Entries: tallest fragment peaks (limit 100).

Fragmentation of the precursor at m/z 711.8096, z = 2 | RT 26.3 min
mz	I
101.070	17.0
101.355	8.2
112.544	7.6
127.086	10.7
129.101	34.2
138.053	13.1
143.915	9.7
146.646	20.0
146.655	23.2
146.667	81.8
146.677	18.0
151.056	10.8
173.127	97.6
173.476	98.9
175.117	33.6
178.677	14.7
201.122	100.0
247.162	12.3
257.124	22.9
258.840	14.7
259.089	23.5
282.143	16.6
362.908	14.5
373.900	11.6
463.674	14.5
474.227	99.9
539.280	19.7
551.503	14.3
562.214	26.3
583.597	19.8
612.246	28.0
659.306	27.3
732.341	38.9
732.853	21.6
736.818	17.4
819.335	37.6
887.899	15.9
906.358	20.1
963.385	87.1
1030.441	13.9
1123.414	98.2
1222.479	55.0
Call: TVVC[+57.0215]GSC[+57.0215]GQPSDR [0.99]
Modified residues: carbamidomethylation on C4 and carbamidomethylation on C7; Formula: C54H91N19O22S2; Calculated monoisotopic mass: 1421.6027 Da; Cleavages seen: 8 of 12; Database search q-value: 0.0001; From protein: Lamin-A (H4Q32_017489, A0ABQ8LZW0); Position in protein: 457-469; Order not shown by the fragments: T1-V2, G8-Q9, P10-D12
What each peak is: 101.070 [imm. Q] | 173.127 [a2] | 175.117 [y1] | 201.122 [b2] | 474.227 [y4] | 562.214 [y10(2+)] | 659.306 [y6] | 819.335 [y7] | 906.358 [y8] | 963.385 [y9] | 1123.414 [y10] | 1222.479 [y11]

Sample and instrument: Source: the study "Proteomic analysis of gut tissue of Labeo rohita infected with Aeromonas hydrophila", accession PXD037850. The sample was prepared from Labeo rohita. The sample: material: intestine tissue; treatment: vehicle (PBS injection); time: 48 hours post infection. Digestion: trypsin. Fragmentation by HCD; spectra measured on Orbitrap Fusion.